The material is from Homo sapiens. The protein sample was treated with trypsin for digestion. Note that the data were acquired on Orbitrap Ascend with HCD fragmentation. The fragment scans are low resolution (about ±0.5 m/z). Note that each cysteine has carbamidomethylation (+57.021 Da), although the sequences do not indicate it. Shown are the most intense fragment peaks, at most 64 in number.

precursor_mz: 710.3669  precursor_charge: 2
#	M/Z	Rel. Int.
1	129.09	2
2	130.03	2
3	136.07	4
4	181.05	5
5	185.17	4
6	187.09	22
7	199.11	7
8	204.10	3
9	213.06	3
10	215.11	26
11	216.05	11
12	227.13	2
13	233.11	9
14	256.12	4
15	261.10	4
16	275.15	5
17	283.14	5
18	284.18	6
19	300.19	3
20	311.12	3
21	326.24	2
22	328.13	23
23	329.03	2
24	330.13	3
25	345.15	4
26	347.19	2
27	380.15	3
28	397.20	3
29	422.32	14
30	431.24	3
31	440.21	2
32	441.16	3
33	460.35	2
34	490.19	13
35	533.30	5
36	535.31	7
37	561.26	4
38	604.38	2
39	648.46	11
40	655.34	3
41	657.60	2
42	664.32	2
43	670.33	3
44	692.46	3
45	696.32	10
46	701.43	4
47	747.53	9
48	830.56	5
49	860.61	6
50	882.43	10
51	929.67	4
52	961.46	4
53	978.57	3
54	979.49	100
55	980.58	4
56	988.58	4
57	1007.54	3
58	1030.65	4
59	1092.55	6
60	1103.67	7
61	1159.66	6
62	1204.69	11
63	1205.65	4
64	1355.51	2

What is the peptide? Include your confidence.
- DVLLPWYNAYR[Label:13C(6)15N(4)] - almost certain, 99%

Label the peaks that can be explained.
136.07 Imm-Y
185.17 y1
187.09 a2
215.11 b2
300.19 a3
328.13 b3
330.13 y2-18
490.19 y7(2+)
533.30 y4
696.32 y5
701.43 precursor-18(2+)
882.43 y6
961.46 y7-18
979.49 y7
980.58 y7 M+1
1092.55 y8

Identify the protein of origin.
Isoleucine--tRNA ligase, cytoplasmic (IARS1, P41252), residues 651 to 661.

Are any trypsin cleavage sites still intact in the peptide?
No site was missed.

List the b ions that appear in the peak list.
b2 and b3.

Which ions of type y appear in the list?
y1, y4, y5, y6, y7 and y8.